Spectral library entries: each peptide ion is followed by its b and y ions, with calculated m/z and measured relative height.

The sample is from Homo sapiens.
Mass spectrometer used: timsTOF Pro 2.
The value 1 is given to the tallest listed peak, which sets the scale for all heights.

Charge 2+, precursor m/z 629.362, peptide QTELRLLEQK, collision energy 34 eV
* 404.214/0.973 y3
* 628.341/0.562 b5
* 630.382/1.000 y5
* 786.483/0.679 y6
* 854.509/0.946 b7
* 899.567/0.464 y7
* 983.552/0.196 b8
* 1028.610/0.581 y8
* 1111.611/0.786 b9

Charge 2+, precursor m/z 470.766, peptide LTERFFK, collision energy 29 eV
* 294.181/0.600 y2
* 441.250/0.820 y3
* 500.283/0.580 b4
* 597.351/0.400 y4
* 647.351/1.000 b5
* 726.393/0.854 y5
* 794.420/0.560 b6
* 827.441/0.727 y6

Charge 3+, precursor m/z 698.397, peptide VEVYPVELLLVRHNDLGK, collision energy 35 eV
* 229.118/0.328 b2
* 317.218/0.441 y3
* 328.187/0.550 b3
* 432.245/0.260 y4
* 491.250/0.240 b4
* 639.388/0.458 y11++
* 683.347/0.281 y6
* 703.909/0.580 y12++
* 801.970/0.866 y14++
* 839.448/0.534 y7
* 883.502/0.344 y15++
* 933.036/0.571 y16++
* 938.517/0.374 y8
* 997.557/1.000 y17++
* 1164.685/0.391 y10
* 1277.769/0.042 y11
* 1406.811/0.286 y12
* 1505.880/0.227 y13